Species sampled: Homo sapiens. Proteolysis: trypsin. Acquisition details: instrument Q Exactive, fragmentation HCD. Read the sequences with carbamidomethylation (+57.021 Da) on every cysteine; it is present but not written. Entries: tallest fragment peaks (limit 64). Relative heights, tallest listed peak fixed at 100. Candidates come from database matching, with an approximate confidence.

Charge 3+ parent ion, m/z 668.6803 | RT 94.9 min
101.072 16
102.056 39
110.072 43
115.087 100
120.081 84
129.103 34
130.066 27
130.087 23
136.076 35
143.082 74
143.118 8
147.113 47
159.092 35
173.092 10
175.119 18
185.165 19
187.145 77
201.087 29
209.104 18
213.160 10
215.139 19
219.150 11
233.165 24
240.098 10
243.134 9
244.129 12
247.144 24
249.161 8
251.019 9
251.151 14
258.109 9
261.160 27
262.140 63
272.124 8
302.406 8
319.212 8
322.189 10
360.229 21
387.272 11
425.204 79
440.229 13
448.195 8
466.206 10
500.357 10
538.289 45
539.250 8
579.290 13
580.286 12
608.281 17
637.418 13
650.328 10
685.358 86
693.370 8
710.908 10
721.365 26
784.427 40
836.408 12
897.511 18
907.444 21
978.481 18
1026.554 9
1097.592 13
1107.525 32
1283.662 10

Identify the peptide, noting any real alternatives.
1. AAEQAHLWAELVFLYDK (prob. 99%)

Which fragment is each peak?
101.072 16 imm. Q
102.056 39 imm. E
110.072 43 imm. H
115.087 100 a2
120.081 84 imm. F
129.103 34 y1-18
130.066 27 ?
130.087 23 y1-17
136.076 35 imm. Y
143.082 74 b2
143.118 8 ?
147.113 47 y1
159.092 35 imm. W
173.092 10 int AE-28
175.119 18 ?
185.165 19 int LV-28
187.145 77 ?
201.087 29 int AE
209.104 18 int AH
213.160 10 int LV
215.139 19 int EL-28
219.150 11 int VF-28
233.165 24 int FL-28
240.098 10 int EQ-18
243.134 9 int EL
244.129 12 a3
247.144 24 int VF
249.161 8 ?
251.019 9 ?
251.151 14 int HL
258.109 9 int EQ
261.160 27 int FL
262.140 63 y2
272.124 8 b3
302.406 8 ?
319.212 8 ?
322.189 10 int AHL
360.229 21 int LVF
387.272 11 ?
425.204 79 y3
440.229 13 ?
448.195 8 ?
466.206 10 int EQAH
500.357 10 ?
538.289 45 y4
539.250 8 int FLYD
579.290 13 ?
580.286 12 a6
608.281 17 b6
637.418 13 ?
650.328 10 ?
685.358 86 y5
693.370 8 a7
710.908 10 ?
721.365 26 b7
784.427 40 y6
836.408 12 ?
897.511 18 y7
907.444 21 b8
978.481 18 b9
1026.554 9 y8
1097.592 13 y9
1107.525 32 b10
1283.662 10 y10

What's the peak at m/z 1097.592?
Assignment for m/z 1097.592: y9, i.e. the last 9 residues (AELVFLYDK), charge 1+.

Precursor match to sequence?
m/z calculated: 668.6790. Resulting error: +1.9 ppm.